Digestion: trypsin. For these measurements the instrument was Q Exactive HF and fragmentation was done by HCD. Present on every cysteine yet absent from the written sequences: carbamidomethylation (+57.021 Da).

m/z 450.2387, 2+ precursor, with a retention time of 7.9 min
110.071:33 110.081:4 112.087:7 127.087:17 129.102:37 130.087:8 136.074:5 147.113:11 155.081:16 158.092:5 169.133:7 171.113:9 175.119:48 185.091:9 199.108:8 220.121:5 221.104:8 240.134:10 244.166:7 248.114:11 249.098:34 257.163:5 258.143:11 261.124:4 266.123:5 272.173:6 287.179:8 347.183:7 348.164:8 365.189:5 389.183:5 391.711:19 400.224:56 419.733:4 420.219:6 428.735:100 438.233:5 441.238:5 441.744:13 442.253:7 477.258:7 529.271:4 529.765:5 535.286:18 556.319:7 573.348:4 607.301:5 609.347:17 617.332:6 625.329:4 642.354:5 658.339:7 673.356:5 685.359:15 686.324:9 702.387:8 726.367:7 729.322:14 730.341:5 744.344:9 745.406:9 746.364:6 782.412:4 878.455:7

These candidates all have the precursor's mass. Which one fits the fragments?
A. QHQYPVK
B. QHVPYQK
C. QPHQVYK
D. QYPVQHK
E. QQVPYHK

Answer: B
Ion types: b and y; matched: 2 for A, 5 for B, 1 for C, 2 for D and 1 for E.

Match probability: 99%
Annotated peaks:
mz,ion
110.071,imm H
129.102,y1-18
130.087,y1-17
136.074,imm Y
147.113,y1
248.114,b2-18
249.098,b2-17
258.143,y2-17
266.123,b2
347.183,b3-18
348.164,b3-17
365.189,b3
389.183,internal-PYQ
438.233,y3
441.238,precursor-18(2+)
535.286,y4
607.301,b5-18
617.332,y5-17